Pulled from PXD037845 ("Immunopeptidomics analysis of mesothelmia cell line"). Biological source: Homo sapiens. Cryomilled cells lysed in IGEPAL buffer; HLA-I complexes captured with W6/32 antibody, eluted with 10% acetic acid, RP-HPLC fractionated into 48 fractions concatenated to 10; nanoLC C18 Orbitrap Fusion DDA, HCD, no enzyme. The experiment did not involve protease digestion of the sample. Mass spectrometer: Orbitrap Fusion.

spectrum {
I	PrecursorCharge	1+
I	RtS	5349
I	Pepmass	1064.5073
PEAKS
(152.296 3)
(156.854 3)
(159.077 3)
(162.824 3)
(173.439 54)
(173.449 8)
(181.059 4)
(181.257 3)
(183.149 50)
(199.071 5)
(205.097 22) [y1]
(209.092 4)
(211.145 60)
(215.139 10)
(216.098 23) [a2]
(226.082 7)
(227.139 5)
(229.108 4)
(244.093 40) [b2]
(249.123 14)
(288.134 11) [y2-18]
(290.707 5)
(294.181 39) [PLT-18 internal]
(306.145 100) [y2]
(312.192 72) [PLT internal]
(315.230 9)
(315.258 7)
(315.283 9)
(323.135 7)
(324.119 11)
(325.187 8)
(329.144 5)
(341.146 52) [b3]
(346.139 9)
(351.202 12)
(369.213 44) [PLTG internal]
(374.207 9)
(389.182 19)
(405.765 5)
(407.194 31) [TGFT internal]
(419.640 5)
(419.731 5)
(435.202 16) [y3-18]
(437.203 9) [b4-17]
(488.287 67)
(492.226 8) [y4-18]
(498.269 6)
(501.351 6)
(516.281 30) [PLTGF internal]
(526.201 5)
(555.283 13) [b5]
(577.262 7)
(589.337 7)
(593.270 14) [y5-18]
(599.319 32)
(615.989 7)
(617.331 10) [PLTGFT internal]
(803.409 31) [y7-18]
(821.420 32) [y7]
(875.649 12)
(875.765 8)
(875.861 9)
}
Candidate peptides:
#1 NEPLTGFTW	99%
Formula: C50H69N11O15
Error: +2.4 ppm
Cleavages seen: 5 of 8
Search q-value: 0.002
Protein: Atlastin-2 (ATL2, Q8NHH9)
Protein's organism: Homo sapiens
Observed mass: 1063.500 Da
Residues whose order the peaks leave open: N1-E2, L4-T5, G6-F7